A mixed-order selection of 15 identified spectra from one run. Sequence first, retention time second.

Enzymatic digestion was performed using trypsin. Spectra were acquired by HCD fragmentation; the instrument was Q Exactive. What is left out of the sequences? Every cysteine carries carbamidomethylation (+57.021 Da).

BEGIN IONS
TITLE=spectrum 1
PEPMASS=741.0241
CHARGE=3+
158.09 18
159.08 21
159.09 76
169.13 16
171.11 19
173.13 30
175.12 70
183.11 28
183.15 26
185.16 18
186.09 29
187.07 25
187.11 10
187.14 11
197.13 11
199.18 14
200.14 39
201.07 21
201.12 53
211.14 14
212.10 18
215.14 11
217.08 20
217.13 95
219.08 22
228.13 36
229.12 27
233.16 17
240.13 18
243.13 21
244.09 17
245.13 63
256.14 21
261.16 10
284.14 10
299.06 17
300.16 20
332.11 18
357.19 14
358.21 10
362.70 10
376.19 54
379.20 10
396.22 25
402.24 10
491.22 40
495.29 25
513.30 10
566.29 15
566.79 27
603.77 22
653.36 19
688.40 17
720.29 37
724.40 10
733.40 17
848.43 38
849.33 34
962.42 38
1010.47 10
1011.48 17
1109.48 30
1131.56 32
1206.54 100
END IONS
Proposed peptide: QVVSVASACIPFLENDDSNR 0.99
Identified fragments: 1206.54 is y10, 175.12 is y1, 376.19 is y3, 491.22 is y4, 200.14 is a2, 962.42 is y8, 720.29 is y6, 228.13 is b2, 849.33 is y7, 1109.48 is y9, 396.22 is b4-H2O, 495.29 is b5-H2O, 603.77 is y10 2+, 653.36 is b7-H2O, 158.09 is y1-NH3, 358.21 is IPF internal, 724.40 is b8-H2O, 513.30 is b5
Retention time: 40.6 min

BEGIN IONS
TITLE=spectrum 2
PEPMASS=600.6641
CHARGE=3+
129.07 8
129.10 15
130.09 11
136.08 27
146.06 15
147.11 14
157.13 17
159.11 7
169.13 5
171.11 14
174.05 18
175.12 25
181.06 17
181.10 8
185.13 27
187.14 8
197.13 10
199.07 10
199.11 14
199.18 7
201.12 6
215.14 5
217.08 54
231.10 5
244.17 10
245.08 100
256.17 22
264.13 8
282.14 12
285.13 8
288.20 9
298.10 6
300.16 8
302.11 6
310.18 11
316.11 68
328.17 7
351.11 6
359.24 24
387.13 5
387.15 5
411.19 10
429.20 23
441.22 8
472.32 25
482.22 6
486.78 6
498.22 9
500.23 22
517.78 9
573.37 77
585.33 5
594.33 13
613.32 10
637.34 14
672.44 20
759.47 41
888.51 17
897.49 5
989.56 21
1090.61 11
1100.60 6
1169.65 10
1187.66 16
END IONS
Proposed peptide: DEALALPTTESVTIALR 0.99
Identified fragments: 245.08 is b2, 573.37 is y5, 316.11 is b3, 217.08 is a2, 759.47 is y7, 185.13 is AL internal, 175.12 is y1, 472.32 is y4, 359.24 is y3, 429.20 is b4, 256.17 is ALA internal, 500.23 is b5, 989.56 is y9, 672.44 is y6, 157.13 is AL-CO internal, 888.51 is y8, 1187.66 is y11, 199.11 is PT internal, 171.11 is PT-CO internal, 594.33 is y11 2+, 282.14 is PTT-H2O internal, 1090.61 is y10, 197.13 is TI-H2O internal, 411.19 is b4-H2O, 613.32 is b6, 1169.65 is y11-H2O, 288.20 is y2, 300.16 is PTT internal, 187.14 is TI-CO internal, 181.10 is PT-H2O internal, 482.22 is b5-H2O, 201.12 is VT internal, 298.10 is b3-H2O, 215.14 is TI internal, 231.10 is TE internal, 585.33 is y11-H2O 2+
Retention time: 44.4 min

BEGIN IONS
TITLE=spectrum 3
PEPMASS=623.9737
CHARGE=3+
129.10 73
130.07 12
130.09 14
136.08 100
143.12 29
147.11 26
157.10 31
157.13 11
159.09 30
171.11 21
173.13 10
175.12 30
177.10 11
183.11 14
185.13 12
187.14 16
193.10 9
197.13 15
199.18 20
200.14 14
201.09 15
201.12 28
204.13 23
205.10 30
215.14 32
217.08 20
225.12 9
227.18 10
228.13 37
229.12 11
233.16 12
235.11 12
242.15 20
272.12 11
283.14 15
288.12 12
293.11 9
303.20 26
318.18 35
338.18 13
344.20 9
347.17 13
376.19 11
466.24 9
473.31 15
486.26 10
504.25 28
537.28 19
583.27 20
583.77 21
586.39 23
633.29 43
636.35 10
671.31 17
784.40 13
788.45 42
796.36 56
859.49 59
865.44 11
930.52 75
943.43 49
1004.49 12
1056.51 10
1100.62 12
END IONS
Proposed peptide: GVAVSEAEALFYEQNSR 0.99
Identified fragments: 136.08 is Imm-Y, 129.10 is a2, 796.36 is y6, 943.43 is y7, 633.29 is y5, 228.13 is b3, 157.10 is b2, 175.12 is y1, 504.25 is y4, 200.14 is a3, 288.12 is SEA internal, 376.19 is y3, 272.12 is AEA internal, 1056.51 is y8
Retention time: 33.2 min

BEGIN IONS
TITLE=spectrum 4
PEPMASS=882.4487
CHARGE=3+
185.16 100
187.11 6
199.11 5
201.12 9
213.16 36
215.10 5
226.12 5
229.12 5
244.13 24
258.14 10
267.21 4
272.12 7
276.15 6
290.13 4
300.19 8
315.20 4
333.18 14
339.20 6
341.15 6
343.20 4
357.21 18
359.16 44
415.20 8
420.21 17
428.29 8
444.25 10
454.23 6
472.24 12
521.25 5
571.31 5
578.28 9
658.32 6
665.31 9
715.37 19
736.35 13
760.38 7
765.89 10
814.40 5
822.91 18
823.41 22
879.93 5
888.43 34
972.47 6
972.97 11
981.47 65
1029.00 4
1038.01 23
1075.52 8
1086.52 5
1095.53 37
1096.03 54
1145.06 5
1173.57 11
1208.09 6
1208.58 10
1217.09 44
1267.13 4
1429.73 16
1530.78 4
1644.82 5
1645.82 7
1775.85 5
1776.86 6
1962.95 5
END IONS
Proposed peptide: LVSGVDIWMNTPTRPLEASGTSGEK 0.99
Identified fragments: 185.16 is a2, 981.47 is y18 2+, 1096.03 is y20 2+ isotope, 359.16 is SGVD internal, 1217.09 is y23 2+, 1095.53 is y20 2+, 213.16 is b2, 888.43 is y17 2+, 244.13 is VSG internal, 1038.01 is y19 2+, 823.41 is y16 2+ isotope, 715.37 is y14 2+, 822.91 is y16 2+, 357.21 is b4, 420.21 is y4, 1429.73 is y14, 333.18 is y3, 736.35 is y8, 1173.57 is y22 2+, 972.97 is y18-NH3 2+, 1208.58 is y23-NH3 2+, 258.14 is y2-H2O, 765.89 is y15 2+, 578.28 is y6, 665.31 is y7, 201.12 is DI-CO internal, 300.19 is b3, 415.20 is DIW internal, 1075.52 is y11, 1645.82 is y16 isotope, 272.12 is GVD internal, 339.20 is b4-H2O, 972.47 is y18-H2O 2+, 658.32 is y13-NH3 2+, 276.15 is y2, 1208.09 is y23-H2O 2+, 1776.86 is y17 isotope, 187.11 is VS internal, 571.31 is b6, 1644.82 is y16, 226.12 is VSG-H2O internal, 1086.52 is y20-H2O 2+, 879.93 is y17-NH3 2+, 814.40 is y16-NH3 2+, 229.12 is DI internal, 1145.06 is y21 2+, 199.11 is TP internal, 521.25 is y5, 215.10 is VD internal, 1775.85 is y17, 1530.78 is y15, 343.20 is VSGV internal, 1029.00 is y19-H2O 2+
Retention time: 31.1 min

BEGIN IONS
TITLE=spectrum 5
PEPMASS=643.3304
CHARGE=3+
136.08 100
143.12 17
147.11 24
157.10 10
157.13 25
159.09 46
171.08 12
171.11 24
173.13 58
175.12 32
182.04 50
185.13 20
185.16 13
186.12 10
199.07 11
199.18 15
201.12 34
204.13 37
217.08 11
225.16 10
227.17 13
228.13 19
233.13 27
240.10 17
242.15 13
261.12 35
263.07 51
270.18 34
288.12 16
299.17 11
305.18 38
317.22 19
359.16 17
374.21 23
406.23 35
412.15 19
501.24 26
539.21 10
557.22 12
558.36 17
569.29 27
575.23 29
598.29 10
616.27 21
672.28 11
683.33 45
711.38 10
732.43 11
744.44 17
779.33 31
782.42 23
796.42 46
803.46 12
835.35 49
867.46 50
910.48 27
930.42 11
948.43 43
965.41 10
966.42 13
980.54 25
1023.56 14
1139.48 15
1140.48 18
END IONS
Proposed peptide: VGSDTDPYLLALNYTTGK 0.99
Identified fragments: 136.08 is Imm-Y, 867.46 is y8, 835.35 is b8, 796.42 is y7, 683.33 is y6, 948.43 is b9, 305.18 is y3, 204.13 is y2, 406.23 is y4, 575.23 is b6, 569.29 is y5, 980.54 is y9, 147.11 is y1, 374.21 is PYL internal, 359.16 is b4, 557.22 is b6-H2O, 299.17 is ALN internal, 672.28 is b7, 930.42 is b9-H2O, 157.10 is b2, 186.12 is y2-H2O
Retention time: 40.9 min

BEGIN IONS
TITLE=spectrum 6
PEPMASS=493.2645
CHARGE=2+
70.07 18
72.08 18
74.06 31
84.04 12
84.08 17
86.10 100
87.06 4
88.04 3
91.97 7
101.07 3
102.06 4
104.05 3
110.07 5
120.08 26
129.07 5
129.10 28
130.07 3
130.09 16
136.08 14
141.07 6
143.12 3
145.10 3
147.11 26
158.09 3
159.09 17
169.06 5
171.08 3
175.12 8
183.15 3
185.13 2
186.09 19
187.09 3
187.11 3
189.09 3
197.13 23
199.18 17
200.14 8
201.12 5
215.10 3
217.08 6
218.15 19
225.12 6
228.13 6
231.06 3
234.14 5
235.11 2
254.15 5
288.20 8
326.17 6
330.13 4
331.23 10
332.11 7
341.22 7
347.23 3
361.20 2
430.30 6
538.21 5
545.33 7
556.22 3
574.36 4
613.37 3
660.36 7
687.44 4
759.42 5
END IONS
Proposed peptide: (pyro)-QLTDDVLAK 0.99
Identified fragments: 86.10 is Imm-L/I, 74.06 is Imm-T, 129.10 is y1-H2O, 147.11 is y1, 197.13 is a2, 218.15 is y2, 72.08 is Imm-V, 84.08 is Imm-K-NH3, 130.09 is y1-NH3, 84.04 is a1, 331.23 is y3, 200.14 is y2-H2O, 660.36 is y6, 332.11 is TDD internal, 545.33 is y5, 326.17 is b3, 217.08 is TD internal, 430.30 is y4, 225.12 is b2, 538.21 is b5-H2O, 201.12 is y2-NH3, 330.13 is DDV internal, 101.07 is Imm-Q, 88.04 is Imm-D, 187.11 is DV-CO internal, 556.22 is b5, 189.09 is TD-CO internal, 231.06 is DD internal, 215.10 is DV internal, 185.13 is LA internal
Retention time: 30.4 min

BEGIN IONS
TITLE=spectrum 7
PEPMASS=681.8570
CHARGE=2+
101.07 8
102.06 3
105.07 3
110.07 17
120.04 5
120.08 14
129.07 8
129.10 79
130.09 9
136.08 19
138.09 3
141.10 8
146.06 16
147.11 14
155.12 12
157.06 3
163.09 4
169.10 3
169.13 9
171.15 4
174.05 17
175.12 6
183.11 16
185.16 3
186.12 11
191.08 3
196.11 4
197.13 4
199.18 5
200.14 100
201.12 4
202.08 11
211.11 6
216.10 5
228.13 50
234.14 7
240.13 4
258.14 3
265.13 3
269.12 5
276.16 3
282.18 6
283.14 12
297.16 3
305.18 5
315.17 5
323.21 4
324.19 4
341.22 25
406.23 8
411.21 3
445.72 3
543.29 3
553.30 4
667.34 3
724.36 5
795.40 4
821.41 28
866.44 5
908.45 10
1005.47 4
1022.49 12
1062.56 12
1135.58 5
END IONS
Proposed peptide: NLLNSPGNFTASK 0.99
Identified fragments: 200.14 is a2, 129.10 is y1-H2O, 228.13 is b2, 821.41 is y8, 341.22 is b3, 120.08 is Imm-F, 147.11 is y1, 1022.49 is y10, 202.08 is NS internal, 908.45 is y9, 130.09 is y1-NH3, 406.23 is y4, 234.14 is y2, 211.11 is b2-NH3, 305.18 is y3, 724.36 is y7, 269.12 is PGN internal, 1135.58 is y11, 315.17 is LNS internal, 324.19 is b3-NH3, 323.21 is b3-H2O, 553.30 is y5, 1005.47 is y10-NH3, 297.16 is LNS-H2O internal, 667.34 is y6, 445.72 is y9-H2O 2+, 411.21 is y8 2+
Retention time: 20.0 min

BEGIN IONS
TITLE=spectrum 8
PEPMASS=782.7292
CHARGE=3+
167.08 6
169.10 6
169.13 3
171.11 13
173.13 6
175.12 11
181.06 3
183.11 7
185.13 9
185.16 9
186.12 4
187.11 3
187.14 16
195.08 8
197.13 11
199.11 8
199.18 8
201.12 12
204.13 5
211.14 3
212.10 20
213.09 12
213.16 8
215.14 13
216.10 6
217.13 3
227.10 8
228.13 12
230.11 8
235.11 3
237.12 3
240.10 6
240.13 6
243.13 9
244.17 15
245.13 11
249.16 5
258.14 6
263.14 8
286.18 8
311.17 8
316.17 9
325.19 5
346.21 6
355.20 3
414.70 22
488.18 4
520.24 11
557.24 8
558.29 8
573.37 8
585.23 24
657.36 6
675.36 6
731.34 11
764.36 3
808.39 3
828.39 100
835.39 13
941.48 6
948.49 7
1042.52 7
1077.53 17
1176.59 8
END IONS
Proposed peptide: KEDFPFALEVQTLPPTCEPK 0.99
Identified fragments: 828.39 is y7, 585.23 is PPTCE internal, 414.70 is y7 2+, 1077.53 is b9, 244.17 is y2, 835.39 is b7, 520.24 is b4, 731.34 is y6, 316.17 is PFA internal, 1176.59 is b10, 558.29 is PFALE internal, 948.49 is b8, 1042.52 is y9, 258.14 is b2, 941.48 is y8, 240.13 is b2-H2O, 657.36 is PFALEV internal, 488.18 is PTCE internal, 764.36 is b6, 187.11 is y3 2+, 355.20 is y3-H2O
Retention time: 36.2 min

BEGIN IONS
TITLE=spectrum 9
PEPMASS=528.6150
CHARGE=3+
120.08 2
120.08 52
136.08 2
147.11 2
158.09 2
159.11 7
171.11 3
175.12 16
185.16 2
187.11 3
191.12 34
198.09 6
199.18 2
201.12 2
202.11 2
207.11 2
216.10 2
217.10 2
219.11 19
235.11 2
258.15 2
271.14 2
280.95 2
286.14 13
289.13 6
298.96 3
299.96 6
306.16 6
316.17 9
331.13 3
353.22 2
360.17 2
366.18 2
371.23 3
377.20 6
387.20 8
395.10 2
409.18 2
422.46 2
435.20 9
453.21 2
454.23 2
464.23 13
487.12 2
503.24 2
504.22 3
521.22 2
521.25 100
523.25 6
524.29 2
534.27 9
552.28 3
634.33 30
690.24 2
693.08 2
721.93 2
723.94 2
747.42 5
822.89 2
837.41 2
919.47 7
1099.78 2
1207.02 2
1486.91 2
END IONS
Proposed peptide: AFFSVLGDLLGSAMR 0.99
Identified fragments: 521.25 is y5, 120.08 is Imm-F, 191.12 is a2, 634.33 is y6, 219.11 is b2, 175.12 is y1, 464.23 is y4, 286.14 is LGD internal, 534.27 is b5-H2O, 435.20 is b4-H2O, 159.11 is SV-CO internal, 919.47 is y9, 377.20 is y3, 198.09 is GSA-H2O internal, 289.13 is y2-NH3, 306.16 is y2, 747.42 is y7, 504.22 is y5-NH3, 187.11 is SV internal, 371.23 is LLGS internal, 171.11 is LG internal, 552.28 is b5, 366.18 is b3, 235.11 is FS internal, 158.09 is y1-NH3, 837.41 is b8, 217.10 is FS-H2O internal, 503.24 is y5-H2O, 360.17 is y3-NH3, 207.11 is FS-CO internal, 453.21 is b4, 258.15 is LGS internal, 216.10 is GSA internal, 524.29 is a5
Retention time: 64.1 min

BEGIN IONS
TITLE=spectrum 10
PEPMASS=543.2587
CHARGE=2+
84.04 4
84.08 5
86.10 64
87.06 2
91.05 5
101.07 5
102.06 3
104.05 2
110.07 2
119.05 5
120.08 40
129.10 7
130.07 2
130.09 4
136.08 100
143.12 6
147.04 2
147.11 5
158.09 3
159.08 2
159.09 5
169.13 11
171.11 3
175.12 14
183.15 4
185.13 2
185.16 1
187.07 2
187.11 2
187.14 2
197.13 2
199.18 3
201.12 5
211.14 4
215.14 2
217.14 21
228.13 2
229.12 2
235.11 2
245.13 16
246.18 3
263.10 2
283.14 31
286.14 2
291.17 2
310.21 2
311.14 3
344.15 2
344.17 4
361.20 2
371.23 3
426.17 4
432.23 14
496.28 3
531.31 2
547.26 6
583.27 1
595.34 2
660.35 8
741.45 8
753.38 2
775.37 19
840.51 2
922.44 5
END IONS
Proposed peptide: YFDIDAWR 0.99
Identified fragments: 136.08 is Imm-Y, 86.10 is Imm-L/I, 120.08 is Imm-F, 283.14 is a2, 775.37 is y6, 175.12 is y1, 432.23 is y3, 660.35 is y5, 547.26 is y4, 201.12 is DI-CO internal, 159.09 is Imm-W, 922.44 is y7, 344.17 is y2-NH3, 426.17 is b3, 158.09 is y1-NH3, 311.14 is b2, 229.12 is DI internal, 235.11 is FD-CO internal, 187.07 is DA internal, 263.10 is FD internal, 344.15 is DID internal, 159.08 is DA-CO internal, 361.20 is y2
Retention time: 34.1 min

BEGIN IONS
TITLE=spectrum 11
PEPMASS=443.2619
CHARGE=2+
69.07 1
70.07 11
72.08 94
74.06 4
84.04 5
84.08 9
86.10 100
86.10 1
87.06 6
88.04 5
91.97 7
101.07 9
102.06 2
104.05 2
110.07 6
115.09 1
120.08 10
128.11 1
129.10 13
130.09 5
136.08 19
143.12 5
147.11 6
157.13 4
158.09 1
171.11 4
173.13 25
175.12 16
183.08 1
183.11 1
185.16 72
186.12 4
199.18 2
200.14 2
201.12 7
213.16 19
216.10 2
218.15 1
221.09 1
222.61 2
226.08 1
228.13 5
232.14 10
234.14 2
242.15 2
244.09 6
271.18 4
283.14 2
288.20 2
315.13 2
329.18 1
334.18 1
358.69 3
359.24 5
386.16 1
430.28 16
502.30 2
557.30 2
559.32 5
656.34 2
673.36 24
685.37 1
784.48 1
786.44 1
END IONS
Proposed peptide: VLNEAAIR 0.99
Identified fragments: 86.10 is Imm-L/I, 72.08 is Imm-V, 185.16 is a2, 673.36 is y6, 213.16 is b2, 430.28 is y4, 175.12 is y1, 87.06 is Imm-N, 244.09 is NE internal, 359.24 is y3, 559.32 is y5, 228.13 is LN internal, 84.04 is Imm-E-H2O, 271.18 is y2-NH3, 315.13 is NEA internal, 200.14 is LN-CO internal, 656.34 is y6-NH3, 288.20 is y2, 216.10 is NE-CO internal, 102.06 is Imm-E, 386.16 is NEAA internal, 158.09 is y1-NH3, 226.08 is NE-H2O internal
Retention time: 13.3 min

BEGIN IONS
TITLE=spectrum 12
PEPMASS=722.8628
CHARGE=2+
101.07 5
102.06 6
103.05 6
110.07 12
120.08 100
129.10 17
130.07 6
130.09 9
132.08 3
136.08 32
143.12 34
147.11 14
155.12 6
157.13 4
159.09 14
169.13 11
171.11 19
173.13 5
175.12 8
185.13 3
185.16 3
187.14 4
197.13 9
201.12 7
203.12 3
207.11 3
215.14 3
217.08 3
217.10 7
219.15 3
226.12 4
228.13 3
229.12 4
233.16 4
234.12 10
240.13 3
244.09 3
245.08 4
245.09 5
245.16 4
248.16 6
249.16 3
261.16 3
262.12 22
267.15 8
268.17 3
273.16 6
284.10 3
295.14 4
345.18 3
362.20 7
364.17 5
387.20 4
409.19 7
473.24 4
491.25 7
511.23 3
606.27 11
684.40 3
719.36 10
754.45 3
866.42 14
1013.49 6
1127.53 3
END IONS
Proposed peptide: AVFNFFLDENTK 0.99
Identified fragments: 120.08 is Imm-F, 143.12 is a2, 262.12 is FN internal, 171.11 is b2, 129.10 is y1-H2O, 147.11 is y1, 866.42 is y7, 606.27 is y5, 234.12 is FN-CO internal, 719.36 is y6, 130.09 is y1-NH3, 267.15 is FF-CO internal, 491.25 is y4, 409.19 is FNF internal, 201.12 is LD-CO internal, 362.20 is y3, 248.16 is y2, 1013.49 is y8, 102.06 is Imm-E, 295.14 is FF internal, 473.24 is y4-H2O, 229.12 is LD internal, 233.16 is FL-CO internal, 245.08 is DE internal, 261.16 is FL internal, 1127.53 is y9, 244.09 is EN internal, 217.08 is DE-CO internal, 345.18 is y3-NH3
Retention time: 41.6 min

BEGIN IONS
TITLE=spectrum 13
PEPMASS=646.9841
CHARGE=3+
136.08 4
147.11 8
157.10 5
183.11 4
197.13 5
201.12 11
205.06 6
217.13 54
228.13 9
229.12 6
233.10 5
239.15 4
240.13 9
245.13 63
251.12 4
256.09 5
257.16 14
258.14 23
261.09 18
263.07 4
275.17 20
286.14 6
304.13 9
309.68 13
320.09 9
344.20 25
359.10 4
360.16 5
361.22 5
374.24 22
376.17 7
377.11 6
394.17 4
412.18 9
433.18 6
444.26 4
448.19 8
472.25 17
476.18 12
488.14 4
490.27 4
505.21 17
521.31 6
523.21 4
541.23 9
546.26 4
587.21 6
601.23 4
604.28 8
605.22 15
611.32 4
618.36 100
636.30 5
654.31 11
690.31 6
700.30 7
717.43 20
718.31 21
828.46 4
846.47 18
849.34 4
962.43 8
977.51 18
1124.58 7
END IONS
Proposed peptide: GDM(ox)GVEIPFMEVPFVQK 0.99
Identified fragments: 618.36 is y5, 245.13 is PF internal, 217.13 is PF-CO internal, 344.20 is VPF internal, 258.14 is y2-NH3, 374.24 is y3, 718.31 is b7, 717.43 is y6, 275.17 is y2, 846.47 is y7, 261.09 is ME internal, 977.51 is y8, 472.25 is PFVQ internal, 505.21 is PFME internal, 605.22 is b6, 257.16 is y2-H2O, 309.68 is y5 2+, 476.18 is b5, 201.12 is VE-CO internal, 654.31 is b7-CH4SO, 320.09 is b3, 412.18 is b5-CH4SO, 541.23 is b6-CH4SO, 228.13 is VQ internal, 304.13 is M(ox)GV internal, 962.43 is b9, 604.28 is PFMEV internal, 147.11 is y1, 448.19 is a5, 376.17 is PFM internal, 700.30 is b7-H2O, 1124.58 is y9, 587.21 is b6-H2O, 690.31 is a7, 205.06 is M(ox)G internal, 521.31 is y4, 229.12 is VE internal, 377.11 is b4, 286.14 is GVE internal, 433.18 is M(ox)GVE internal, 233.10 is ME-CO internal, 360.16 is MEV internal, 157.10 is GV internal, 197.13 is VP internal, 256.09 is b3-CH4SO, 359.10 is b4-H2O, 611.32 is y10 2+, 263.07 is DM(ox) internal, 828.46 is y7-H2O
Retention time: 52.7 min

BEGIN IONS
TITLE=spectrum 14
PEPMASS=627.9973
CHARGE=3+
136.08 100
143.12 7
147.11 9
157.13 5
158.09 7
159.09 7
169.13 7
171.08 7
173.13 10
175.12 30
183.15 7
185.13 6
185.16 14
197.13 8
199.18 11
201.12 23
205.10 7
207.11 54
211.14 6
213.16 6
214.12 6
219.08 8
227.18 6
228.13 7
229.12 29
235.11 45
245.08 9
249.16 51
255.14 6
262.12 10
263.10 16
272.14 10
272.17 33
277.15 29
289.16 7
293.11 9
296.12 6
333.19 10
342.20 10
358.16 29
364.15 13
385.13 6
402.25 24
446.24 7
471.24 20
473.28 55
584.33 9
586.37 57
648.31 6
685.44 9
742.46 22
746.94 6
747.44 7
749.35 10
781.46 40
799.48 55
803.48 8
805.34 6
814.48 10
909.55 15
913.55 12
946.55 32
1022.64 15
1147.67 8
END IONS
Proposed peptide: AYEADSVSIFGGVIALNR 0.99
Identified fragments: 136.08 is Imm-Y, 586.37 is y5, 799.48 is y8, 473.28 is y4, 207.11 is a2, 235.11 is b2, 946.55 is y9, 175.12 is y1, 402.25 is y3, 201.12 is SI internal, 742.46 is y7, 185.16 is VI-CO internal, 364.15 is b3, 272.14 is y2-NH3, 262.12 is FGG internal, 173.13 is SI-CO internal, 685.44 is y6, 293.11 is YE internal, 205.10 is FG internal, 289.16 is y2, 228.13 is LN internal, 158.09 is y1-NH3, 805.34 is b8-H2O, 213.16 is VI internal, 214.12 is GGV internal, 185.13 is IA internal, 157.13 is IA-CO internal
Retention time: 46.9 min

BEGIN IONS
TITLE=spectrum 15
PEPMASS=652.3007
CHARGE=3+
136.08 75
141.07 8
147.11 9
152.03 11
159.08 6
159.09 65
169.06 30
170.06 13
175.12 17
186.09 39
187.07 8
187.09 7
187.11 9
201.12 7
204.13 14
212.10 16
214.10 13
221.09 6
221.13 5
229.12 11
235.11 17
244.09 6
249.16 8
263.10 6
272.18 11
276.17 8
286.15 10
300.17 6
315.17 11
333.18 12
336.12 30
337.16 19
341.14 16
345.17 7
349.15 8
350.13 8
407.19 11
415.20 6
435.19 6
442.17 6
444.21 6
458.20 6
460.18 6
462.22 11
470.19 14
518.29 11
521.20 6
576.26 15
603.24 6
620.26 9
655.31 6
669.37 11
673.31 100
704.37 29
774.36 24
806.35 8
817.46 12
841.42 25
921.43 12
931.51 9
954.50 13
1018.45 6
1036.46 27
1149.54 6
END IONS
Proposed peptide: GQYGDVWIDFTPNEEGK 0.99
Identified fragments: 673.31 is y6, 136.08 is Imm-Y, 159.09 is Imm-W, 186.09 is b2, 169.06 is b2-NH3, 336.12 is YGD internal, 1036.46 is y9, 774.36 is y7, 337.16 is y6 2+, 235.11 is DF-CO internal, 212.10 is PN internal, 341.14 is PNE internal, 576.26 is y5, 470.19 is PNEE internal, 204.13 is y2, 333.18 is y3, 921.43 is y8, 229.12 is ID internal, 315.17 is y3-H2O, 272.18 is WI-CO internal, 462.22 is y4, 286.15 is VW internal, 147.11 is y1, 620.26 is b6, 187.11 is y2-NH3, 806.35 is b7, 187.07 is EG internal, 349.15 is b3, 201.12 is ID-CO internal, 159.08 is EG-CO internal, 444.21 is y4-H2O, 655.31 is y6-H2O, 263.10 is DF internal, 415.20 is WID internal, 435.19 is YGDV internal, 603.24 is b6-NH3, 458.20 is GDVW internal, 521.20 is b5, 221.09 is YG internal, 244.09 is NE internal, 1149.54 is y10, 300.17 is WI internal, 1018.45 is y9-H2O
Retention time: 38.7 min